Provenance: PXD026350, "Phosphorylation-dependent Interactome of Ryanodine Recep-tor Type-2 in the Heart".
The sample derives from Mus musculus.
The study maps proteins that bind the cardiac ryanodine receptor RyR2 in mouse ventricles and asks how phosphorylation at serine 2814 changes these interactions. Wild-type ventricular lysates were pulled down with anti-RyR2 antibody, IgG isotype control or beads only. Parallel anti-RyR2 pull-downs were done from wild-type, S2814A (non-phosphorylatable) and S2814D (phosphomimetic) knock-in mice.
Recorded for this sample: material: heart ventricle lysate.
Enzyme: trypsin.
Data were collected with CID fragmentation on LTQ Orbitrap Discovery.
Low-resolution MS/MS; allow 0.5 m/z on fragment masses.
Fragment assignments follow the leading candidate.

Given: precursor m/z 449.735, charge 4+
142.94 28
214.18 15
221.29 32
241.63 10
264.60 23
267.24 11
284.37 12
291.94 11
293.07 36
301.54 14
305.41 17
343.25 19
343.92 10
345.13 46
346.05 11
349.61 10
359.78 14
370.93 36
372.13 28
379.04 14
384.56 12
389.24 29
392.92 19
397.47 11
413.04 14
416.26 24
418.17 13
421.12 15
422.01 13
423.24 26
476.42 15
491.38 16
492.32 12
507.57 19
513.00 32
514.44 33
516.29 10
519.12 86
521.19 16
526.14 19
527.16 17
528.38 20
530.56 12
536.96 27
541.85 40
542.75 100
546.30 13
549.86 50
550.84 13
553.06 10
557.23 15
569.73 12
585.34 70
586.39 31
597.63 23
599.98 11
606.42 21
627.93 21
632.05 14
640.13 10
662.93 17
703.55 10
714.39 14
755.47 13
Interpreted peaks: none made
Ranked matches: no peptide assigned